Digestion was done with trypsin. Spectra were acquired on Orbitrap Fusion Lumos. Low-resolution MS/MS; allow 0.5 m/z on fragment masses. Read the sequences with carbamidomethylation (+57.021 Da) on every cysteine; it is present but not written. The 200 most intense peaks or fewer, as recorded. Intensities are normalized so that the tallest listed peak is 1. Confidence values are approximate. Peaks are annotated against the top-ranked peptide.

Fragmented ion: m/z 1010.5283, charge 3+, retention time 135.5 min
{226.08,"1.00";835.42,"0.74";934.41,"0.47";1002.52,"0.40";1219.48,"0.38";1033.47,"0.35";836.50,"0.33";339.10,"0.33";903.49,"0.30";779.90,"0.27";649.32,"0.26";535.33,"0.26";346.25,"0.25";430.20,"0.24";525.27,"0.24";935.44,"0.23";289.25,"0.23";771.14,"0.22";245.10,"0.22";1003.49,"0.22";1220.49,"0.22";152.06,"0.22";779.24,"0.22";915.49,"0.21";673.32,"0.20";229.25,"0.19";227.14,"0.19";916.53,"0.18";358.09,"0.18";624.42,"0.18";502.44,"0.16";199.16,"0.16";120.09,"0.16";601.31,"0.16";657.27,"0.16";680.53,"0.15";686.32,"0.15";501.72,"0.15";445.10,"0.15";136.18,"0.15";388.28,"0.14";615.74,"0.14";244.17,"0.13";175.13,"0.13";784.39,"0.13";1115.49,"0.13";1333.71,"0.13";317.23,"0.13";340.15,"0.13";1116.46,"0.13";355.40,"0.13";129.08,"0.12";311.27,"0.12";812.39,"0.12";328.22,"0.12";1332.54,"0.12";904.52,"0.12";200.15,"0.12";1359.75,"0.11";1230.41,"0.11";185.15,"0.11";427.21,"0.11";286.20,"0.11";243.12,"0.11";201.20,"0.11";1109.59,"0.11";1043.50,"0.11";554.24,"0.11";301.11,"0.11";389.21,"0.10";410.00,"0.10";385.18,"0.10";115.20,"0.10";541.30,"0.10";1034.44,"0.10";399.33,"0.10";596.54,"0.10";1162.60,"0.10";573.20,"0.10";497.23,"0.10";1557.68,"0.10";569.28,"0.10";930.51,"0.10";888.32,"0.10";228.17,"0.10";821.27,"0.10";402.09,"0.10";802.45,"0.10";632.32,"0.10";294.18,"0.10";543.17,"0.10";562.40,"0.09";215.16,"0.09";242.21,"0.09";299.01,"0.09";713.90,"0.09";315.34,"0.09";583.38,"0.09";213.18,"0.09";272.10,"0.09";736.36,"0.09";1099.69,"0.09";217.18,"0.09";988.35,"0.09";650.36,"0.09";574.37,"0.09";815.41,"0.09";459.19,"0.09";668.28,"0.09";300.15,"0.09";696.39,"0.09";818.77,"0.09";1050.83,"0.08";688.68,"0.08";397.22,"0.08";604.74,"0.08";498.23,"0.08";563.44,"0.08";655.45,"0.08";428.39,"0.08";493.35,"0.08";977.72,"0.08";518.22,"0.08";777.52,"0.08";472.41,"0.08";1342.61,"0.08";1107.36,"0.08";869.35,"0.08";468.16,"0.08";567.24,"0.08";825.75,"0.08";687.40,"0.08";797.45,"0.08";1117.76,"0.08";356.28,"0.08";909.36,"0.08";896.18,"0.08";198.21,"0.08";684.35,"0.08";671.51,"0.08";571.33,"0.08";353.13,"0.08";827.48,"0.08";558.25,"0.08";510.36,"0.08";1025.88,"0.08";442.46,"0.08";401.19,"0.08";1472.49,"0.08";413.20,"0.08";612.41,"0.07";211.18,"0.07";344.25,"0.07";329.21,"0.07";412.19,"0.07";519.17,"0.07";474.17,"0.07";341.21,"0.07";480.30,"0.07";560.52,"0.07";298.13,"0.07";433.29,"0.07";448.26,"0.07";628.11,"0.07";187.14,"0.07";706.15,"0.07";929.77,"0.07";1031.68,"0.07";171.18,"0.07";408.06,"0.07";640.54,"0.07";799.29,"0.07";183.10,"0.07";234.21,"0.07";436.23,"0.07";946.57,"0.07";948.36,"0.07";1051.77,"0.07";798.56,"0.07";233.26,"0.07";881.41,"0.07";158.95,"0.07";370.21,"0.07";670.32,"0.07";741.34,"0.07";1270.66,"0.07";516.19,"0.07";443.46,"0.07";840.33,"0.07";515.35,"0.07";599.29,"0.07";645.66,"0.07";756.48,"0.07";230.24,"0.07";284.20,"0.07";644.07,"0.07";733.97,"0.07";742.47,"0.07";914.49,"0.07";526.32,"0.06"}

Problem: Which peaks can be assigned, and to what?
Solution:
y6: 835.42
y7: 934.41
b9: 1002.52
y10: 1219.48
y8: 1033.47
y6 M+1: 836.50
b8: 903.49
y5: 649.32
y4: 535.33
b4: 430.20
y7 M+1: 935.44
y2: 289.25
b9 M+1: 1003.49
y10 M+1: 1220.49
imm F: 120.09
b12(2+): 680.53
b9(2+): 501.72
y3: 388.28
y1: 175.13
b6(2+): 328.22
b8 M+1: 904.52
b12: 1359.75
b5-NH3: 541.30
y8 M+1: 1034.44
y9: 1162.60
y5-NH3: 632.32
y2-NH3: 272.10
y5 M+1: 650.36
y4-NH3: 518.22
b12-NH3: 1342.61
b5: 558.25
b4-NH3: 413.20
b4-H2O: 412.19
y3-H2O: 370.21
b7: 756.48

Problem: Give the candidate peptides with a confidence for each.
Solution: DSNLKPTFVIDELPQIGEVVWNFVNR (very strong)

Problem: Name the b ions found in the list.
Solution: b4, b5, b6, b7, b8, b9 and b12.